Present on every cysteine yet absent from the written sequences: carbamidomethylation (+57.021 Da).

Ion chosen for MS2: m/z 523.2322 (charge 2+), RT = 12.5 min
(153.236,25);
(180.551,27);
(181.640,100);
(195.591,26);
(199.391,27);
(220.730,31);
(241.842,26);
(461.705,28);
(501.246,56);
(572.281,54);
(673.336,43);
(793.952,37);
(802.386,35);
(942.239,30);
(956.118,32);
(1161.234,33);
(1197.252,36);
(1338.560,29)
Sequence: ENETAYYR (high, 99%)
Mods: none
Chemical formula: C45H64N12O17
Calculated mass: 1044.4512 Da
Error: -1.3 ppm
Share of listed intensity explained: 28%
Backbone bonds with an ion: 4 of 7
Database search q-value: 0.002
Protein: Putative uncharacterized protein YHR045W (YHR045W, P38775)
Protein's organism: Saccharomyces cerevisiae
Neutral mass: 1044.450 Da
Residues whose order the peaks leave open: E1-N2, Y6-R8
Annotation: 501.246 -> y3; 572.281 -> y4; 673.336 -> y5; 802.386 -> y6

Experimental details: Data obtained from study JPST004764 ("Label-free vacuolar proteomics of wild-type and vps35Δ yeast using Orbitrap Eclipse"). The sample was obtained from Saccharomyces cerevisiae. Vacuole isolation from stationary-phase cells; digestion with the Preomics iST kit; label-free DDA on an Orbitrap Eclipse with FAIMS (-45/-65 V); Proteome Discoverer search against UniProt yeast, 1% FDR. Conditions of this sample: strain: BY4741; material: isolated vacuoles; genotype: wild type; time: stationary phase. Digestion enzyme: trypsin. Measured on Orbitrap Eclipse (HCD).